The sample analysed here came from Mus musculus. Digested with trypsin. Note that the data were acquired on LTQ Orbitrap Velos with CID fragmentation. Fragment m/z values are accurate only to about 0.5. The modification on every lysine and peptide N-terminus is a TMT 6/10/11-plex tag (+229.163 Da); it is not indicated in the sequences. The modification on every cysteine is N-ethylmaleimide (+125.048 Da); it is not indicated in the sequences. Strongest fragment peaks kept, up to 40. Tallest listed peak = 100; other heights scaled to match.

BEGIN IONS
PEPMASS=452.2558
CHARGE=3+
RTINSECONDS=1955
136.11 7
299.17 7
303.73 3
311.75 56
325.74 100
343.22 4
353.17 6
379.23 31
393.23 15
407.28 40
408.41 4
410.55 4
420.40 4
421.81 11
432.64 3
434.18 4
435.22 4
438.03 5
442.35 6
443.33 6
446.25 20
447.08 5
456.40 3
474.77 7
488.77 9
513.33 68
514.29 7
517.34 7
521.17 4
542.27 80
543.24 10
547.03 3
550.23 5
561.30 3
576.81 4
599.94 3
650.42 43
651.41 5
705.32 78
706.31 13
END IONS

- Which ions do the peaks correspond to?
  379.23 (y3); 542.27 (y4); 705.32 (y5); 353.17 (y5++); 421.81 (y6++); 343.22 (b1); 456.40 (b2); 513.33 (b3); 650.42 (b4); 325.74 (b4++); 407.28 (b5++); 488.77 (b6++); 517.34 (b7++); 446.25 (precursor-H2O+++); 136.11 (Y immonium); 514.29 (b3 iso1); 543.24 (y4 iso1); 651.41 (b4 iso1); 706.31 (y5 iso1)

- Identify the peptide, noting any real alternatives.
  ILGHYYGFR (99%)

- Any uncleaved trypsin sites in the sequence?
  The peptide contains none.

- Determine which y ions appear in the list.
  y3, y4, y5 and y6.

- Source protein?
  Mitochondrial coenzyme A transporter SLC25A42 (Slc25a42, Q8R0Y8), residues 117 to 125.